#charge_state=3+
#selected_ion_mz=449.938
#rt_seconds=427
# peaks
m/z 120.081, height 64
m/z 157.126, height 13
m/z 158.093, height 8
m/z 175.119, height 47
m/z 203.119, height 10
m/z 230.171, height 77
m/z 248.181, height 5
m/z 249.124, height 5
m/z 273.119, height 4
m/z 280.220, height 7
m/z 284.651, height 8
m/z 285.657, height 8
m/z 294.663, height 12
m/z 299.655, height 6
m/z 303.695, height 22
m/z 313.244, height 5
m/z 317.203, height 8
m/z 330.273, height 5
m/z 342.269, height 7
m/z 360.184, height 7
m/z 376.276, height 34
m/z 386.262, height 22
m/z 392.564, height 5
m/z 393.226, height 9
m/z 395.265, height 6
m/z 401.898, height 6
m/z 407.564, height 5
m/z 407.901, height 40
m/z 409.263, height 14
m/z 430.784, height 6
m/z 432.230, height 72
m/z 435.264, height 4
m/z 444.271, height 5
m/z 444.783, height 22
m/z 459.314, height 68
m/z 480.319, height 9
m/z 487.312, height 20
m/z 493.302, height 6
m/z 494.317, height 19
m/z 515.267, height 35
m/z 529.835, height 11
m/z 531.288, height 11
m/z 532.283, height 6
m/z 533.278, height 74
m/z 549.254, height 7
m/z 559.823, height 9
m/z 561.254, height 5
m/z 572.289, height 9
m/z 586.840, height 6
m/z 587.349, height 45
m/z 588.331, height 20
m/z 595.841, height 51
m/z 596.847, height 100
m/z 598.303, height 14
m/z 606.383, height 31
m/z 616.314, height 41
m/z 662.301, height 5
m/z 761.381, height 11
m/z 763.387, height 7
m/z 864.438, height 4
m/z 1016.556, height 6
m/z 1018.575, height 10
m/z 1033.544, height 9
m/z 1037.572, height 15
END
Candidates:
1. [+229.1629]-K[+229.1629]TEAVADR: 99%
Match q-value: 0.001
Species: Chlamydomonas reinhardtii
Measured neutral mass: 1346.792 Da
Residues the ladder does not order: T2-E3
Annotated peaks: y1 = 175.12; y5 = 531.29; y7 = 761.38; b3^2 = 409.26; b4^2 = 444.78; b5^2 = 494.32; b6^2 = 529.84; b7^2 = 587.35; y1-NH3 = 158.09; y2-NH3 = 273.12; intact tag = 230.17

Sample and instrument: Sample: Chlamydomonas reinhardtii. Experimental condition: material: extracellular vesicles from culture medium. The digesting enzyme was trypsin. Fragmentation: HCD; instrument: Orbitrap Fusion.